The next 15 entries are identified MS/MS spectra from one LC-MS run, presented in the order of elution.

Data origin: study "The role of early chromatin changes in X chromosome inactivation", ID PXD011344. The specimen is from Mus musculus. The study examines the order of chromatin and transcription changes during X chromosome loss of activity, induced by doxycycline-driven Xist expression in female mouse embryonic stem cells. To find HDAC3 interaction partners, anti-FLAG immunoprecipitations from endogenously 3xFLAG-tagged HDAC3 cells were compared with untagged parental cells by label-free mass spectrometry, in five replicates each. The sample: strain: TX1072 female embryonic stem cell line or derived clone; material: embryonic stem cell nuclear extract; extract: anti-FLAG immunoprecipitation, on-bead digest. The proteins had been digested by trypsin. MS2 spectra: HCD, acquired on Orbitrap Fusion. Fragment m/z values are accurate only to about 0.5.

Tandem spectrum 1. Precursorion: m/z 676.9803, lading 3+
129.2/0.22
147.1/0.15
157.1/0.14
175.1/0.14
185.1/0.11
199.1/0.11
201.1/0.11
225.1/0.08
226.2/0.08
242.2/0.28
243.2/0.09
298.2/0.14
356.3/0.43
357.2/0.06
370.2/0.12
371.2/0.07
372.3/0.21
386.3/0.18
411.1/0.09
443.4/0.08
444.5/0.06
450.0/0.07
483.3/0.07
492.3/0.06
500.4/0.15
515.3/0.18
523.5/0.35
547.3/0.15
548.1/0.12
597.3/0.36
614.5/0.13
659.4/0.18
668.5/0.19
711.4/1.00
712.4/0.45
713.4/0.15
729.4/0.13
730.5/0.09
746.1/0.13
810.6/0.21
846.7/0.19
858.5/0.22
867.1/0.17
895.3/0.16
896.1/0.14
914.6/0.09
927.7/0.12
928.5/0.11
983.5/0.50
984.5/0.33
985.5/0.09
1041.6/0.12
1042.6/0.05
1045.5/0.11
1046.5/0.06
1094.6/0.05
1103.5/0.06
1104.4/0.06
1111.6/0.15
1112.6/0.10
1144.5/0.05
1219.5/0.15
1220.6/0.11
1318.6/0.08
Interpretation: SSPSTDHYSQEVPVEPNR [90%]
PTMs: none
Formula: C85H129N25O33
Explained intensity: 35%
Protein: Protein Shroom2 (Shroom2, A2ALU4)
Peaks accounted for: 711.4 y6, 356.3 y6++, 597.3 y5-NH3, 810.6 y7, 515.3 y4, 386.3 y3, 659.4 y11++, 147.1 a2, 1219.5 b11, 547.3 a6, 157.1 b2-H2O or y1-H2O, 175.1 b2 or y1, 614.5 y5, 1220.6 b11 M+1, 1318.6 b12

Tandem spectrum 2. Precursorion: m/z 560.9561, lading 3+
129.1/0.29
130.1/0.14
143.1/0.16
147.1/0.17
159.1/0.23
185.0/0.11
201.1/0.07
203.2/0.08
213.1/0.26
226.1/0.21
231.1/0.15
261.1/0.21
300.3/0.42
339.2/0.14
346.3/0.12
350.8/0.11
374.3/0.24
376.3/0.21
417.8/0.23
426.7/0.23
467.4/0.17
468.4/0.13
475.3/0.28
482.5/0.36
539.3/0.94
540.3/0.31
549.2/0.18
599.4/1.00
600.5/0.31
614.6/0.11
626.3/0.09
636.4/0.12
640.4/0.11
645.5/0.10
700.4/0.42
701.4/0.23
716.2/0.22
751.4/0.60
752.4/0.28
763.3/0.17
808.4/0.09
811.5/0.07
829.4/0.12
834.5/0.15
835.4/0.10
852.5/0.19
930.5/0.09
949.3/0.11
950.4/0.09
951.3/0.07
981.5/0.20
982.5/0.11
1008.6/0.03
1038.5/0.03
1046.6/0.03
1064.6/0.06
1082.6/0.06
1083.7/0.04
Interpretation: GPRLDPDTETPQLNK [99%]
PTMs: none
Formula: C71H117N21O26
Explained intensity: 69%
Protein: G2 and S phase-expressed protein 1 (Gtse1, Q8R080)
Peaks accounted for: 599.4 y5, 539.3 b5, 751.4 b7, 700.4 y6, 300.3 y5++, 482.5 b9-H2O++, 600.5 y5 M+1, 540.3 b5 M+1, 129.1 y1-H2O, 752.4 b7 M+1, 374.3 y3, 426.7 b8++, 701.4 y6 M+1, 417.8 b8-H2O++, 261.1 y2, 376.3 b7++, 981.5 b9, 852.5 b8, 147.1 y1, 834.5 b8-H2O, 829.4 y7, 636.4 b6, 982.5 b9 M+1, 350.8 y6++, 645.5 b12-H2O++, 835.4 b8-H2O M+1, 930.5 y8, 811.5 y7-H2O, 1064.6 b10-H2O, 1082.6 b10, 1083.7 b10 M+1

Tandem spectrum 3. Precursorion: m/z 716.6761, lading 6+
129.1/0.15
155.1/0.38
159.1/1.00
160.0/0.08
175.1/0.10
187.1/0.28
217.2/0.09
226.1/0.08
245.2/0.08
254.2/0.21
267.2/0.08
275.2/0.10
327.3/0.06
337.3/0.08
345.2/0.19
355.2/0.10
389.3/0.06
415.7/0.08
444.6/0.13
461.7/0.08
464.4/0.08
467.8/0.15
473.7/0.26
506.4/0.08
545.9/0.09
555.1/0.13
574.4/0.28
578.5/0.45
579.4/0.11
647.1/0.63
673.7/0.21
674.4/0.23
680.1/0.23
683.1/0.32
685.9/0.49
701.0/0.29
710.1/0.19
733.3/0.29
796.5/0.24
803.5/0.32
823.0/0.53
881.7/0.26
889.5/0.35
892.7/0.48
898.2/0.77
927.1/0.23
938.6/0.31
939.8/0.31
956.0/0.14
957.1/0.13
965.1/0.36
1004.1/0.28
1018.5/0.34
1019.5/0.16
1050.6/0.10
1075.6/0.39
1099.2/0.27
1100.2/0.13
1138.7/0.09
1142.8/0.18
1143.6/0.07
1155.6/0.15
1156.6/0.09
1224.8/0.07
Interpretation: SVPGVTSTPHSKDHSSPFYSPSHNGLLADHHESLDNDVAR [90%]
PTMs: none
Formula: C184H276N56O64
Explained intensity: 46%
Protein: PALM2-AKAP2 fusion protein (Pakap, O54931)
Peaks accounted for: 159.1 a2, 898.2 y24+++, 647.1 y11++ or b13++, 578.5 y10++, 889.5 y8, 1018.5 y9, 938.6 y17++, 733.3 y20+++, 574.4 y5, 187.1 b2, 1099.2 y20++, 881.7 y16++, 796.5 y14++, 927.1 y25+++, 345.2 y3, 1142.8 y21++, 1019.5 y9 M+1, 1155.6 y10, 956.0 y26+++, 175.1 y1, 1156.6 y10 M+1, 327.3 y3-H2O

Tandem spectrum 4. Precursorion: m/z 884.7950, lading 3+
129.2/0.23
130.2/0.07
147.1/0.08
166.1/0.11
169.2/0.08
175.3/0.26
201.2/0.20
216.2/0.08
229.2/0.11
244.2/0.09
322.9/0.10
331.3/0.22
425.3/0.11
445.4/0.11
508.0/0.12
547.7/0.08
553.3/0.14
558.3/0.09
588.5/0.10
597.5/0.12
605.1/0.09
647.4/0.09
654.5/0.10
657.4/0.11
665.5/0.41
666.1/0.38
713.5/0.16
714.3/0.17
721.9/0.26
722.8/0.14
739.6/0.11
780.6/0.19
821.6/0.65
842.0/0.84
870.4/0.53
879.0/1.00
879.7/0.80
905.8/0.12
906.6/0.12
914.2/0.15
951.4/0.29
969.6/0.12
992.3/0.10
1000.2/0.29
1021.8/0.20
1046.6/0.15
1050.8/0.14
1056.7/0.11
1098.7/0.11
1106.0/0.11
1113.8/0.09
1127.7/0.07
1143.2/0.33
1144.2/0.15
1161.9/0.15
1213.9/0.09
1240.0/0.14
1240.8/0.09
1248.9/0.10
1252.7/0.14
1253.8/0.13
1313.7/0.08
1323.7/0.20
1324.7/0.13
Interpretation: EAPVRTPGNSAGADTLTTGVISPERR [90%]
PTMs: none
Formula: C110H186N36O40
Explained intensity: 44%
Protein: Maternal embryonic leucine zipper kinase (Melk, Q61846)
Peaks accounted for: 879.0 precursor-H2O+++, 842.0 y25+++, 870.4 b18++, 665.5 y12++, 1000.2 y20++, 175.3 y1, 331.3 y2, 201.2 b2, 1323.7 b14, 1161.9 b24++, 914.2 y18-H2O++, 1240.0 b25++, 553.3 b5, 1050.8 y21++, 1324.7 b14 M+1, 508.0 y9++, 1098.7 y10-NH3, 739.6 y6-H2O, 654.5 b6, 322.9 y5++, 605.1 b13++

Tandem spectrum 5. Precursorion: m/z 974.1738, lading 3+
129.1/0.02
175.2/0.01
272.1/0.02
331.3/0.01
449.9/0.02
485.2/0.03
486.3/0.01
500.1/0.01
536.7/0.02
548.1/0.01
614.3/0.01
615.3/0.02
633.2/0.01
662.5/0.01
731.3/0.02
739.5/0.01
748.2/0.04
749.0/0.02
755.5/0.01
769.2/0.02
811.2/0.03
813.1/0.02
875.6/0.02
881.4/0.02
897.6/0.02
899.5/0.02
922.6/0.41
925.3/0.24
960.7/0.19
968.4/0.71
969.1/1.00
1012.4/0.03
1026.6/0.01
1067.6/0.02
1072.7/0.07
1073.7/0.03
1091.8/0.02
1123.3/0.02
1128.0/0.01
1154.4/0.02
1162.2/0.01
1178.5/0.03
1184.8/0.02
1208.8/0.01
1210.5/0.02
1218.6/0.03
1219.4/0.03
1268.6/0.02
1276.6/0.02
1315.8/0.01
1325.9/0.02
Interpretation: NVRDEAGRPVQTPAEIDEGFPLTRPR [90%]
PTMs: none
Formula: C125H202N40O41
Explained intensity: 35%
Protein: LOC72520 protein (LOC72520, Q811J2)
Peaks accounted for: 968.4 precursor-H2O+++, 925.3 b17++, 1072.7 y9, 1012.4 y18++, 485.2 b4, 811.2 b15++, 1073.7 y9 M+1, 1218.6 y22++, 1091.8 b20++, 1276.6 y23++, 486.3 b4 M+1

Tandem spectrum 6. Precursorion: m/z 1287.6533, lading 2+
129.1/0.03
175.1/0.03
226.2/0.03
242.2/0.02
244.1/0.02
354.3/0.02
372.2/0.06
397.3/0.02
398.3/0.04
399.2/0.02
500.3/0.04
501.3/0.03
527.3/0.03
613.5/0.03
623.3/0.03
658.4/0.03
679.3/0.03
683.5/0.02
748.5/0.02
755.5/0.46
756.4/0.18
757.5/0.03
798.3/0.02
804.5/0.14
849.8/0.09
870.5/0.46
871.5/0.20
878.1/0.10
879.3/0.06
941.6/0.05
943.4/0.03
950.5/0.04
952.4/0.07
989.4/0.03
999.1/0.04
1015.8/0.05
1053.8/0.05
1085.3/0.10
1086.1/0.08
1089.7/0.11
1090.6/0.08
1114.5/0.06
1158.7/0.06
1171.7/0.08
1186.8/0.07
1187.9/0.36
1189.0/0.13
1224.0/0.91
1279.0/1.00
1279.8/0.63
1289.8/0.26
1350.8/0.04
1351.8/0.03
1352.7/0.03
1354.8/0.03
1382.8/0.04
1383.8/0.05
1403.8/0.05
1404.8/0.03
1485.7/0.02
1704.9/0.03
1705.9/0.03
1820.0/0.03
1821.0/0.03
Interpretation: LQRELDDATEANEGLSREVSTLK [90%]
PTMs: none
Formula: C106H180N32O42
Explained intensity: 42%
Protein: Myosin-10 (Myh10, Q61879)
Peaks accounted for: 1279.0 precursor-H2O++, 755.5 b6, 870.5 b7, 871.5 b7 M+1, 756.4 b6 M+1, 1089.7 y10, 1090.6 y10 M+1, 1171.7 b10, 1403.8 y13, 941.6 b8, 398.3 b3, 129.1 y1-H2O, 1404.8 y13 M+1, 1821.0 y17 M+1, 1704.9 y16, 1705.9 y16 M+1, 1820.0 y17, 527.3 b4, 623.3 b5-NH3, 1485.7 b13

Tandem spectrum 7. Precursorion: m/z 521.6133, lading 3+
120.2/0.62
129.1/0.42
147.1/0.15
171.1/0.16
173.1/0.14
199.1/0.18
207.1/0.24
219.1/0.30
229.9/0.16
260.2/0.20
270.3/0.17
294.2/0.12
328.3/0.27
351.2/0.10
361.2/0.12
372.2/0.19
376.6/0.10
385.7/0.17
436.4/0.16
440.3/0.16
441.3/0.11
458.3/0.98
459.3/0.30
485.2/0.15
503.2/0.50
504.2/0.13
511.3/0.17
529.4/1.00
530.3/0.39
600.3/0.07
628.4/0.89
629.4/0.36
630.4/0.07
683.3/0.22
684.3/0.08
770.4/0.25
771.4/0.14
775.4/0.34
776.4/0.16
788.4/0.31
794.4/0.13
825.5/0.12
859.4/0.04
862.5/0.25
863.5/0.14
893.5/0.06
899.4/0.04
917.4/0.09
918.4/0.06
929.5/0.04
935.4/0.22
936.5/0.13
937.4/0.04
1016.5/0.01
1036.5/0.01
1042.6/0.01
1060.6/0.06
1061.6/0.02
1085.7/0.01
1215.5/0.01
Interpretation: DGAKMPTSFVAPTIK [99%]
PTMs: none
Formula: C70H115N17O21S
Explained intensity: 79%
Peaks accounted for: 529.4 y5, 458.3 y4, 628.4 y6, 120.2 F immonium, 503.2 b5, 129.1 y1-H2O, 530.3 y5 M+1, 629.4 y6 M+1, 775.4 y7, 788.4 b8, 459.3 y4 M+1, 770.4 b8-H2O, 862.5 y8, 683.3 b7-H2O, 935.4 b9, 260.2 y2, 372.2 b4, 511.3 y5-H2O, 385.7 b8-H2O++, 440.3 y4-H2O, 229.9 y4++, 776.4 y7 M+1, 147.1 y1, 485.2 b5-H2O, 173.1 b2, 863.5 y8 M+1, 771.4 b8-H2O M+1, 504.2 b5 M+1, 936.5 b9 M+1, 361.2 y3, 351.2 b7++, 917.4 b9-H2O, 600.3 b6, 1060.6 y10, 1061.6 y10 M+1, 1016.5 b10-H2O

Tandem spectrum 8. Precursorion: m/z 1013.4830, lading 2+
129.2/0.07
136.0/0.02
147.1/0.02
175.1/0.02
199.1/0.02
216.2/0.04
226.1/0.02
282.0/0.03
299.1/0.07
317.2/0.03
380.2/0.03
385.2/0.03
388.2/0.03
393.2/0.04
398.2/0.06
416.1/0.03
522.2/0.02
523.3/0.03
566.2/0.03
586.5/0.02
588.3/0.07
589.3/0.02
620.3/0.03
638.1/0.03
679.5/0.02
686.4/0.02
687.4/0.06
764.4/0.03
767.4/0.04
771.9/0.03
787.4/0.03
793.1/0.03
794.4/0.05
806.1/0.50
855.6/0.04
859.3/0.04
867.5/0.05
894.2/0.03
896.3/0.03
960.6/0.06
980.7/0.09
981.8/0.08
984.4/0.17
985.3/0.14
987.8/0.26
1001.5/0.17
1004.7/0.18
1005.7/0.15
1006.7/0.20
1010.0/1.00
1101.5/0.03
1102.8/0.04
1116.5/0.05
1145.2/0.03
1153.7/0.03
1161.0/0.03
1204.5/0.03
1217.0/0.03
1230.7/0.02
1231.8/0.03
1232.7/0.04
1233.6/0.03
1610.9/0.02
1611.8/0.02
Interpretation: QSTVPPANDAWGDVPGTGTR [99%]
PTMs: none
Formula: C86H132N26O31
Explained intensity: 28%
Protein: Protein transport protein Sec16A (Sec16a, E9QAT4)
Peaks accounted for: 806.1 y16++, 1004.7 precursor-H2O++, 588.3 y6, 299.1 b3-H2O, 398.2 b4-H2O, 687.4 y7, 1116.5 y11, 216.2 b2, 767.4 a8, 855.6 y17++, 523.3 y10++, 388.2 a4, 1231.8 y12, 317.2 b3, 199.1 b2-NH3, 175.1 y1, 589.3 y6 M+1, 1610.9 y16, 1611.8 y16 M+1

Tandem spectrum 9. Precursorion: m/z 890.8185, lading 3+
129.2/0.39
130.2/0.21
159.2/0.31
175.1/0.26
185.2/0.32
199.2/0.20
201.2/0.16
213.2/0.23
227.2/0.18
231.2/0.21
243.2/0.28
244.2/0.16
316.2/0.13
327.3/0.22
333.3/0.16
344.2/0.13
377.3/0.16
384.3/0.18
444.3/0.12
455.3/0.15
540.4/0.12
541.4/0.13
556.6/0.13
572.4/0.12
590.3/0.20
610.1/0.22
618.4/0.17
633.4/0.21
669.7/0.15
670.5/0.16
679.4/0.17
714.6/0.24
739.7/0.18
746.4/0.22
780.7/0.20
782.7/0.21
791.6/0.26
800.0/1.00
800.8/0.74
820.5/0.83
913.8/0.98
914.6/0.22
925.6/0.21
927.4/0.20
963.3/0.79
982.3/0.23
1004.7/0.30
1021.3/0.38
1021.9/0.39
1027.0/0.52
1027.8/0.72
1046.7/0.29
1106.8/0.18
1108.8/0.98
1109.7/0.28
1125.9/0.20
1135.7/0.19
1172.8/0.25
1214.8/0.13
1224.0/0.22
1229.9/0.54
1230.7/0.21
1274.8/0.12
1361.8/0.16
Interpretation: VINQYQVVKPPADRTAYLLYYR [99%]
PTMs: none
Formula: C125H192N32O33
Explained intensity: 45%
Protein: Ubiquitin carboxyl-terminal hydrolase 10 (Usp10, P52479)
Peaks accounted for: 800.0 y13++, 913.8 y15++, 1108.8 y18++, 820.5 y20+++, 963.3 y16++, 1229.9 y20++, 1027.0 y17++, 185.2 a2, 175.1 y1, 1172.8 y19++, 213.2 b2, 610.1 y9++, 327.3 b3, 746.4 b6, 927.4 b8-NH3, 590.3 a5, 739.7 y18+++, 618.4 b5, 669.7 b12++, 455.3 b4

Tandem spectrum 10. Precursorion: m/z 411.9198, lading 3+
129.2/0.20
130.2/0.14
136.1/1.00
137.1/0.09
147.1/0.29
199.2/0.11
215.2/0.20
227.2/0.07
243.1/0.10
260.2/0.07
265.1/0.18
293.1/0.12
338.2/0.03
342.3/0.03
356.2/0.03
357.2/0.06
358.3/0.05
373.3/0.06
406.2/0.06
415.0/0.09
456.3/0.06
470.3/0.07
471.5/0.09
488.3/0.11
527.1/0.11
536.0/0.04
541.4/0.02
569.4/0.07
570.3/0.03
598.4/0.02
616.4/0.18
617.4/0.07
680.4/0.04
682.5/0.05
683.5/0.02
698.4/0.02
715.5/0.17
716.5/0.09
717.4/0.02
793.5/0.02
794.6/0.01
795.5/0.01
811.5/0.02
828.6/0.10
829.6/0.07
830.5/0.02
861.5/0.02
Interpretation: YELLVKDLLK [99%]
PTMs: none
Formula: C59H100N12O16
Explained intensity: 70%
Protein: Rho guanine nucleotide exchange factor 17 (Arhgef17, Q80U35)
Peaks accounted for: 136.1 Y immonium, 147.1 y1, 129.2 y1-H2O, 265.1 a2, 616.4 y5, 715.5 y6, 293.1 b2, 488.3 y4, 828.6 y7, 243.1 y2-NH3, 415.0 y7++, 716.5 y6 M+1, 471.5 y8++, 617.4 y5 M+1, 829.6 y7 M+1, 470.3 y4-H2O, 260.2 y2, 373.3 y3, 406.2 b3, 356.2 y3-NH3, 861.5 b7

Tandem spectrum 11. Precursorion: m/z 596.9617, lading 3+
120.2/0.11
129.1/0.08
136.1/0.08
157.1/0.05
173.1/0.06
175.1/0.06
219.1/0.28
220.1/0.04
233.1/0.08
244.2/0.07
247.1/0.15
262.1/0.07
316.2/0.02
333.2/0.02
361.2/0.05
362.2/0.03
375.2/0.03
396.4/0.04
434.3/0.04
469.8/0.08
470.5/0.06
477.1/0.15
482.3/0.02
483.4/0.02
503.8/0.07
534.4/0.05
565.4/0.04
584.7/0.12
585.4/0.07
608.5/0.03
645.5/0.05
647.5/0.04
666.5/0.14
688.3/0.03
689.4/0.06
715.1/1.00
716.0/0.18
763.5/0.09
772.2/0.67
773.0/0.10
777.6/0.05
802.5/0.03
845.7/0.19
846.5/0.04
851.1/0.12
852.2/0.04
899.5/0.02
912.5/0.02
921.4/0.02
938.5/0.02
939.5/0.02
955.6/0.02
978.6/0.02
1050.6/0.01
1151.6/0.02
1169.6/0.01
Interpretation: VFNPYTEFPEFSRR [99%]
PTMs: none
Formula: C84H117N21O23
Explained intensity: 68%
Protein: EF-hand domain-containing protein D1 (Efhd1, Q9D4J1)
Peaks accounted for: 715.1 y11++, 772.2 y12++, 219.1 a2, 845.7 y13++, 247.1 b2, 477.1 y11+++, 666.5 y10++, 584.7 y9++, 851.1 b7, 120.2 F immonium, 469.8 y7++, 136.1 Y immonium, 175.1 y1, 157.1 y1-H2O, 534.4 y8++, 361.2 b3, 565.4 y4, 396.4 y6++, 852.2 b7 M+1, 333.2 a3, 938.5 y7

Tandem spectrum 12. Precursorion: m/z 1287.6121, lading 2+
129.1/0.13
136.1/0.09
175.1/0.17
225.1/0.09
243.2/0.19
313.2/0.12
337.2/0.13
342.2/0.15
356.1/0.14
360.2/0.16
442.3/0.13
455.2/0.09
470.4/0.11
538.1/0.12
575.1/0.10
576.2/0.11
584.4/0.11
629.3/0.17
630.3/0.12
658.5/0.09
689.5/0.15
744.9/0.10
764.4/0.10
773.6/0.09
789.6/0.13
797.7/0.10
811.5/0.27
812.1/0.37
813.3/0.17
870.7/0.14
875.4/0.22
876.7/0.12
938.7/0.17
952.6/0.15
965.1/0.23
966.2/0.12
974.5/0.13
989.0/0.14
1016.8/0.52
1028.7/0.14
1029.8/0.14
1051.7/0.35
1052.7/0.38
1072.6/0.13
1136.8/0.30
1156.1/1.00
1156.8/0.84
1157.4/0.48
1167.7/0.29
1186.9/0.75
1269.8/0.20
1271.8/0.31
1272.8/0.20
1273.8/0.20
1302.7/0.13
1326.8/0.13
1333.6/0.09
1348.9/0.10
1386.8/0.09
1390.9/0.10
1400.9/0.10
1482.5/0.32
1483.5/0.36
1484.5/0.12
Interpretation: ELLVSQQEEDLDNSVGELSEGQR [99%]
PTMs: none
Formula: C105H172N30O45
Explained intensity: 19%
Peaks accounted for: 1016.8 y18++, 1051.7 y19-H2O++, 875.4 y8, 243.2 b2, 175.1 y1, 360.2 y3, 689.5 y6, 342.2 y3-H2O, 356.1 b3, 974.5 y9, 576.2 y5, 455.2 b4, 225.1 b2-H2O

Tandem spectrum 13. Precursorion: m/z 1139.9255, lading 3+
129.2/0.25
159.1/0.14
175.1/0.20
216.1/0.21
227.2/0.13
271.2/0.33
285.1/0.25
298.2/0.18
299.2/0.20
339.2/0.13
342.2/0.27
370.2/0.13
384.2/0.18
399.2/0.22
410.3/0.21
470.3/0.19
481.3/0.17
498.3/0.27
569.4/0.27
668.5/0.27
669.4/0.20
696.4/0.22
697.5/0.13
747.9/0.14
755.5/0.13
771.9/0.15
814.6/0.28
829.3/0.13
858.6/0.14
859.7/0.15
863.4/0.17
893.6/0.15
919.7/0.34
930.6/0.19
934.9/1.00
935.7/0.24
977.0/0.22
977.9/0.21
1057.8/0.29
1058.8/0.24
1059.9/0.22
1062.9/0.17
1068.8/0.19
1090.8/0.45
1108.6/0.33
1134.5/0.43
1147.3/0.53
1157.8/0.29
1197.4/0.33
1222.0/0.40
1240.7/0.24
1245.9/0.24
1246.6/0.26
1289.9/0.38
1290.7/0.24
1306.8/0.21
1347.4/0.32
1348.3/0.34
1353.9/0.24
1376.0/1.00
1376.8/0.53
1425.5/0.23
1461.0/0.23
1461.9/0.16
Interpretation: AAQAGVAVGDWVLNIDGENAGSLTHIEAQNKIR [90%]
PTMs: none
Formula: C147H237N45O49
Explained intensity: 38%
Protein: PDZ and LIM domain protein 7 (Pdlim7, Q3TJD7)
Peaks accounted for: 1376.0 y25++, 1147.3 y21++, 1090.8 y20++, 1289.9 y23++, 919.7 y17++, 1108.6 y9, 271.2 b3, 1347.4 y24++, 668.5 b8, 569.4 b7, 342.2 b4, 498.3 b6, 1425.5 y26++, 1461.0 y27++, 399.2 b5, 977.0 y18++ or b20++, 175.1 y1, 470.3 a6, 481.3 b6-NH3, 159.1 W immonium, 858.6 y7

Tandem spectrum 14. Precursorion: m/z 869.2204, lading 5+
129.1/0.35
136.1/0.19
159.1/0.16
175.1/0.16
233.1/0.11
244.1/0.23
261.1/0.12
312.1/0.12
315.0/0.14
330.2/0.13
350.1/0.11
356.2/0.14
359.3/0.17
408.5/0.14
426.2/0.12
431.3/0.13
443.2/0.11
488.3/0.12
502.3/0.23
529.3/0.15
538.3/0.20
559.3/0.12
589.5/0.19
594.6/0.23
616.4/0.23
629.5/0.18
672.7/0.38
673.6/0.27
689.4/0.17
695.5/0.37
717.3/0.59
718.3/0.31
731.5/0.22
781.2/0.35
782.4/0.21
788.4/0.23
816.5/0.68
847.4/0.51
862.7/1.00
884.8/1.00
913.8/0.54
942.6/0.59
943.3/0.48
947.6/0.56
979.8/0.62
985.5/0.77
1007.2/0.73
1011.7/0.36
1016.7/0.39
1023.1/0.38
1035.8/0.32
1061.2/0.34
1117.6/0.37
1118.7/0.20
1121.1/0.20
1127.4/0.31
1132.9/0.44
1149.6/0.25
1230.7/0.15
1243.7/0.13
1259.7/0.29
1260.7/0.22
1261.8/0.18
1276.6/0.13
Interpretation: SREESQVMGTGNLQSTMLEGHGMNPPDLDLSAIDDKILSR [99%]
PTMs: none
Formula: C179H297N53O66S3
Explained intensity: 54%
Protein: HAUS augmin-like complex subunit 8 (Haus8, Q99L00)
Peaks accounted for: 884.8 y16++, 985.5 y27+++, 1007.2 y18++, 816.5 b7, 942.6 y26+++ or y8-NH3, 717.3 b6, 947.6 b8, 913.8 y25+++, 1132.9 y21++ or y32+++, 1023.1 y28+++, 1117.6 y10, 695.5 b13++, 1061.2 y29+++, 1035.8 y19++, 718.3 b6 M+1, 788.4 a7, 244.1 b2, 616.4 y5, 502.3 b4, 731.5 y6, 1118.7 y10 M+1, 689.4 a6, 359.3 b6++, 175.1 y1, 1230.7 y11, 356.2 b3-NH3, 1276.6 b12, 488.3 y4, 559.3 y10++

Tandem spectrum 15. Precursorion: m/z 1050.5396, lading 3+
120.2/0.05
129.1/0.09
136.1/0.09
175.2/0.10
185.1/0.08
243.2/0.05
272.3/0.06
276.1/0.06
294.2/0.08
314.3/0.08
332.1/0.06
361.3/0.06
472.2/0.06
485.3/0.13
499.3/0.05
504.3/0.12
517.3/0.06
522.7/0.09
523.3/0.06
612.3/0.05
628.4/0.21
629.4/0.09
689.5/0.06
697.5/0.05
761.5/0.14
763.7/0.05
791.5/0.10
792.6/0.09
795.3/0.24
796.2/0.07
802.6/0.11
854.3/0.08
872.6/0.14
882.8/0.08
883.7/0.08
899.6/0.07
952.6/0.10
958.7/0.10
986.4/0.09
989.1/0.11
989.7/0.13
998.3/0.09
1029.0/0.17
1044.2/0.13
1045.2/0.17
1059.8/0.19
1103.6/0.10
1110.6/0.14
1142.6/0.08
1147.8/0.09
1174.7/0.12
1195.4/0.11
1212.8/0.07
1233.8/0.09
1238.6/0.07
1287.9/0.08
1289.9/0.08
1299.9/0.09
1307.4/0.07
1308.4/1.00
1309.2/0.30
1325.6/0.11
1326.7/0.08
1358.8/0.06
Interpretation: GFGSSVPEGLIEPDSMASAASALHLLSPRPR [90%]
PTMs: none
Formula: C137H221N39O44S
Explained intensity: 31%
Protein: Enhancer of mRNA-decapping protein 4 (Edc4, G5E896)
Peaks accounted for: 1308.4 y25++, 872.6 b18-H2O++ or y25+++, 761.5 b8, 1195.4 y23++, 989.1 y19++, 802.6 b16++, 952.6 b20++, 175.2 y1, 958.7 y8-NH3, 1147.8 b24-H2O++, 517.3 b6-H2O, 272.3 y2, 120.2 F immonium, 612.3 y5